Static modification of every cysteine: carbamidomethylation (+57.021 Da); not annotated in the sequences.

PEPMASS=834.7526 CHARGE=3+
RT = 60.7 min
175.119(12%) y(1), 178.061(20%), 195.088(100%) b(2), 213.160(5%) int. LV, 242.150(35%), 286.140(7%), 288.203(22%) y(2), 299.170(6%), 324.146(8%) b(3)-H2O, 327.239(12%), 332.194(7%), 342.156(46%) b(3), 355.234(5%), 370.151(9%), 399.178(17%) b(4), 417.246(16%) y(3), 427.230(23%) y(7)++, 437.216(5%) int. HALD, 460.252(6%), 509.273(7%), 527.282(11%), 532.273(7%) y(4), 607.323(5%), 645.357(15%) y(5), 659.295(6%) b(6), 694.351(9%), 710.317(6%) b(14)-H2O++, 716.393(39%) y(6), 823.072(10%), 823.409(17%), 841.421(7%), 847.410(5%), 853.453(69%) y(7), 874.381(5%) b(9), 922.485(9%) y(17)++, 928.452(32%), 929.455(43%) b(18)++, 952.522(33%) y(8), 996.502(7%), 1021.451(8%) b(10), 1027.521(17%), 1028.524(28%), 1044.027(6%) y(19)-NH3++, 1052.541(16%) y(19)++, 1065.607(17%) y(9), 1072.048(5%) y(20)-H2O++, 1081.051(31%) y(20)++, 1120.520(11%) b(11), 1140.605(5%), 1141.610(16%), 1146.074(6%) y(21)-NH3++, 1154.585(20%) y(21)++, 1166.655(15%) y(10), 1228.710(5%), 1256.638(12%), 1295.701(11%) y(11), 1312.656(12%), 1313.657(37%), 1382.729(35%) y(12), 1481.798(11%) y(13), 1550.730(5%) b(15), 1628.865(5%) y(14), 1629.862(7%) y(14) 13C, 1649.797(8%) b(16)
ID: GHFGPYGGTFVSETLVHALDELR
Certainty: confident
Formula: C114H168N30O34 | Precursor error: +0.8 ppm | Intensity explained: 67% | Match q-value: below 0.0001 | Source protein: Tryptophan synthase beta chain (trpB, Q0K8H5) | Residues: 9-31 | Organism: Cupriavidus necator | Observed mass: 2501.236 Da | Order not fixed by the main ion series: G1-H2, P5-Y6, G7-T9
Likely co-fragmented peptide: IGALGDLVSFSFQANK, 2+, precursor 833.94. Ions: b(3) 242.150, y(3) 332.194, b(4) 355.234, y(4) 460.252, b(6) 527.282, y(5) 607.323, y(6) 694.351, y(7) 841.421, y(8) 928.452, y(9) 1027.521, y(10) 1140.605, y(12) 1312.656

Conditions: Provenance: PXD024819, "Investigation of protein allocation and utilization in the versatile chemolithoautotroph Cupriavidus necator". Sample origin: Cupriavidus necator H16. Recorded for this sample: strain: H16 (DSM 428); genome: GCA_000009285.2; material: whole cells; setting: chemostat steady state; medium: minimal medium, ammonium limitation (fructose carbon source); dilution rate: 0.25 per hour. The digestion used trypsin. Data were collected with HCD fragmentation on Q Exactive HF.